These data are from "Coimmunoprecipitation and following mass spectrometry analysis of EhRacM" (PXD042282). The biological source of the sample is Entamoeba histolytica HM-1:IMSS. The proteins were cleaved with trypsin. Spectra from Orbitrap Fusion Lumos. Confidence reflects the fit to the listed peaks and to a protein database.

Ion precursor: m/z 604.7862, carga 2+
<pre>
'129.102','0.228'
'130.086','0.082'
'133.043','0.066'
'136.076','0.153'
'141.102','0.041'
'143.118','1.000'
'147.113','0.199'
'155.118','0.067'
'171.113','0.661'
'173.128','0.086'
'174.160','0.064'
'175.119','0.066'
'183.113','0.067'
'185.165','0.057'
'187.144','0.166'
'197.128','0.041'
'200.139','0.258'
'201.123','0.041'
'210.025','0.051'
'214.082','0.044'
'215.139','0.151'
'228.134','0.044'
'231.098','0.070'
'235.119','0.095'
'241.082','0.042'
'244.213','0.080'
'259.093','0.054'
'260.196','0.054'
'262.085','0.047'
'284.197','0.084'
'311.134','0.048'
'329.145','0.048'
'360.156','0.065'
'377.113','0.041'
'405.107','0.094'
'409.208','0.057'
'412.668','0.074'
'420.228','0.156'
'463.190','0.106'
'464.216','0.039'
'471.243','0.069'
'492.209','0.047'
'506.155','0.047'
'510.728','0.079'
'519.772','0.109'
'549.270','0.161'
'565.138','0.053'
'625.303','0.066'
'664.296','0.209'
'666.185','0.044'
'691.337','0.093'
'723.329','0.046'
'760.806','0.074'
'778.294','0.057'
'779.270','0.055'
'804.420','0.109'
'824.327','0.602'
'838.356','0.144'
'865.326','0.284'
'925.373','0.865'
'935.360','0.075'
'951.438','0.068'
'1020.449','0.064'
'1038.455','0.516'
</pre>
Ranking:
1. AVLTC[Carbamidomethyl]DEC[Carbamidomethyl]LK [99%]
Mods: carbamidomethylation on C5 and carbamidomethylation on C8 | Theoretical neutral mass: 1207.5577 Da | Error: +0.1 ppm | Share of listed intensity explained: 66% | Bonds covered: 8 of 9 | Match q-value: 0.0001 | Protein match: phosphoglycerate mutase (2,3-diphosphoglycerate-independent) (EHI_050940, C4LTW4) | Location: 454-463
Peaks accounted for:
143.118 a(2)
925.373 y(7)
171.113 b(2)
824.327 y(6)
1038.455 y(8)
129.102 y(1)-18
664.296 y(5)
147.113 y(1)
187.144 int. LT-28
549.270 y(4)
420.228 y(3)
215.139 int. LT
463.190 y(7)^2
405.107 int. C[Carbamidomethyl]DE
284.197 b(3)
130.086 y(1)-17
510.728 y(8)-18^2
412.668 y(6)^2
133.043 imm. C(cam)
1020.449 y(8)-18
260.196 y(2)
565.138 int. C[Carbamidomethyl]DEC[Carbamidomethyl]
506.155 int. TC[Carbamidomethyl]DE
262.085 int. TC[Carbamidomethyl]
197.128 int. LT-18
377.113 int. TC[Carbamidomethyl]D
Another precursor seems to contribute: EEIDNAEFDK (2+, m/z 605.27): b(2) 259.093, y(3) 409.208, y(6) 723.329, y(7) 838.356, y(8) 951.438